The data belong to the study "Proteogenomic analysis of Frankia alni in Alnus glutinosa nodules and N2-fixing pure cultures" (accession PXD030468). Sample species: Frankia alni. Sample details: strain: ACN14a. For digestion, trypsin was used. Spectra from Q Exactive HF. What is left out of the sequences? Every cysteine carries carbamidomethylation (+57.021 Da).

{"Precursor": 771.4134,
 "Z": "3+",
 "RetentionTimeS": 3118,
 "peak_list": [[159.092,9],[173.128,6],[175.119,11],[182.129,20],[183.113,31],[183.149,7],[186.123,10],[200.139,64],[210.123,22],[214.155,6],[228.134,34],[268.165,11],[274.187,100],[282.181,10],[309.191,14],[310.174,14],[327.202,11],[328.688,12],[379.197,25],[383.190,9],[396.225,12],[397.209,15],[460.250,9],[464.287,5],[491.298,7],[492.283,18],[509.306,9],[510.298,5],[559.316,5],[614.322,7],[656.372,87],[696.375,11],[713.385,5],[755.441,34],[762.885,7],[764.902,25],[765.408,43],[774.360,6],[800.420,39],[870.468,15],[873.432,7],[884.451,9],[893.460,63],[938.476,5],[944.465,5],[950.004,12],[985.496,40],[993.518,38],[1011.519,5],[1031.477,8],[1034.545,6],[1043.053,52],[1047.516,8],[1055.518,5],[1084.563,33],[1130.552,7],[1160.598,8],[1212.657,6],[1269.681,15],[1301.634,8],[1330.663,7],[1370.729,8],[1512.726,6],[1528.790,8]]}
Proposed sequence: QVVSIWAGTTGKVDDVPVADVR
Probability: 99%
Modified residues: none
Error: +0.5 ppm
Backbone bonds with an ion: 18 of 21
Source protein: ATP synthase subunit alpha (atpA, Q0RDB2)
Protein's organism: Frankia alni
Order not shown by the fragments: Q1-V2, G8-T9, A19-D20
Fragment assignments: y(2) at 274.187; y(6) at 656.372; a(2) at 200.139; y(17)²⁺ at 893.460; y(20)²⁺ at 1043.053; parent-H2O³⁺ at 765.408; y(9) at 985.496; y(16)²⁺ at 800.420; y(19)²⁺ at 993.518; y(7) at 755.441; b(2) at 228.134; y(10) at 1084.563; y(15)²⁺ at 764.902; b(2)-H2O at 210.123; y(12) at 1269.681; y(8) at 870.468; b(4)-NH3 at 397.209; b(3)-NH3 at 310.174; b(3)-H2O at 309.191; b(4)-H2O at 396.225; y(6)²⁺ at 328.688; y(18)²⁺ at 950.004; b(6)-NH3 at 696.375; y(1) at 175.119; b(3) at 327.202; int PVA at 268.165; int GK at 186.123; y(17)-H2O²⁺ at 884.451; b(5)-H2O at 509.306; y(4) at 460.250; int PVAD at 383.190; Imm-W at 159.092; y(13) at 1370.729; y(15) at 1528.790; y(11) at 1212.657; y(20)-NH3²⁺ at 1034.545; b(20)-NH3²⁺ at 1011.519; y(5) at 559.316